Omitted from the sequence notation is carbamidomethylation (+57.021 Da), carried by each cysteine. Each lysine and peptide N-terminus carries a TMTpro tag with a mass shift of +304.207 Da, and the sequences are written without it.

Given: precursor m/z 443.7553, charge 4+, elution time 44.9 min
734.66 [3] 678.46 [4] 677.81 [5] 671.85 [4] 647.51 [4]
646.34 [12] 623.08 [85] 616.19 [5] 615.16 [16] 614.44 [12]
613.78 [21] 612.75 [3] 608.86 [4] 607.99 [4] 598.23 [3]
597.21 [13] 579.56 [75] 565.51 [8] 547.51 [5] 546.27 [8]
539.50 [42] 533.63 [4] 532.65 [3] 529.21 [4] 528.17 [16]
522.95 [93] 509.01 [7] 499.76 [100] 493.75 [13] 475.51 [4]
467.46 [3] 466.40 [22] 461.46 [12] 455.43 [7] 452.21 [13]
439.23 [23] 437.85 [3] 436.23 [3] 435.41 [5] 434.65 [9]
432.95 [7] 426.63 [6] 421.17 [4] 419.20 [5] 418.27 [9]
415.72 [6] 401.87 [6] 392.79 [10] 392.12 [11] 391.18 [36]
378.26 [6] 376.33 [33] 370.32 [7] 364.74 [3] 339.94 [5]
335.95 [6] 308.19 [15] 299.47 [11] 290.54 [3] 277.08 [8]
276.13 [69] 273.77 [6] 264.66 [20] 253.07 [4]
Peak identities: 276.13 y2+ | 391.18 y3+ | 528.17 y4+ | 264.66 y4++ | 615.16 y5+ | 308.19 y5++ | 364.74 y6++ | 421.17 y7++ | 376.33 y9+++ | 677.81 y11++ | 452.21 y11+++ | 418.27 b1+ | 646.34 b3+ | 466.40 b5++ | 522.95 b6++ | 579.56 b7++ | 623.08 b8++ | 461.46 b9+++ | 499.76 b10+++ | 597.21 y5-H2O+ | 613.78 b8-H2O++ | 439.23 parent-H2O++++ | 392.12 y3+ 13C | 529.21 y4+ 13C | 616.19 y5+ 13C | 647.51 b3+ 13C
Peptide candidates: {"LIDREIISHDTR": "99%"}
Chemical formula: C70[13C]7H131N21[15N]2O24
Bond coverage: 8 of 11
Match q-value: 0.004
Source protein: NADH-cytochrome b5 reductase 3 (CYB5R3, P00387)
Location: 47-58
Protein's organism: Homo sapiens

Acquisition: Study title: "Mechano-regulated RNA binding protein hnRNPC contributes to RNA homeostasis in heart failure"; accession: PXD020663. Organism of origin: Homo sapiens. The study asks how extracellular matrix remodelling in heart failure changes the RNA-binding protein hnRNPC, its localisation to the sarcomeric Z-disk, and alternative splicing. The proteomics part uses hnRNPC immunoprecipitation and TMT-labelled quantitative proteomics. The proteins were cleaved with trypsin. Mass spectrometer: Orbitrap Fusion Lumos. Fragmentation method: CID. MS2 resolution: low (0.5 m/z tolerance).